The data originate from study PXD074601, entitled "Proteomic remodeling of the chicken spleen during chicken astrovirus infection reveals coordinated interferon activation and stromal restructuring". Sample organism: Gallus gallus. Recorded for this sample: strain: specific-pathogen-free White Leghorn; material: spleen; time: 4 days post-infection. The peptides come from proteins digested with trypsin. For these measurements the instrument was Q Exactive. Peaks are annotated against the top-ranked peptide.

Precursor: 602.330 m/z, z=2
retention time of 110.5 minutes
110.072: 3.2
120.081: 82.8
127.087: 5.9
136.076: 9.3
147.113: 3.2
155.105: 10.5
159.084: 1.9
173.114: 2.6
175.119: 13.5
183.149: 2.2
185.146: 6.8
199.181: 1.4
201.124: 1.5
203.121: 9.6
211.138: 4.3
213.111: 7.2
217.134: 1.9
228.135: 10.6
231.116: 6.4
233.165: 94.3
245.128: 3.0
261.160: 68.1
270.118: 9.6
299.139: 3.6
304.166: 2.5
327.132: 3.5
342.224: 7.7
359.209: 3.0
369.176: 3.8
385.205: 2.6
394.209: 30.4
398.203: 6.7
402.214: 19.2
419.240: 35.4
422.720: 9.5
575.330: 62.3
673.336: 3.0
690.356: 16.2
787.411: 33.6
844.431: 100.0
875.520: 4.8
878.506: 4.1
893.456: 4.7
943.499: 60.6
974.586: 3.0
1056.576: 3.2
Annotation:
175.12 → y1 +R
419.24 → y3 +PF
575.33 → y5 +GV
690.36 → y6 +D
787.41 → y7 +P
394.21 → y7^2
844.43 → y8 +G
422.72 → y8^2
943.50 → y9 +V
1056.58 → y10 +L
261.16 → b2 +FL
402.21 → y3-NH3
673.34 → y6-NH3
385.21 → y7-H2O^2
233.17 → a2
217.13 → int PF-CO
245.13 → int PF
327.13 → int GPDG
369.18 → int VGPD
120.08 → immonium F
Plausible peptides:
- FLVGPDGVPFR: 99%
Mods: none; Chemical formula: C58H86N14O14; Monoisotopic mass: 1202.6448 Da; Intensity explained: 83%; Backbone bonds with an ion: 8 of 10; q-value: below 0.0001; Neutral mass: 1202.645 Da; Stretches of unproven order: G7-V8, P9-F10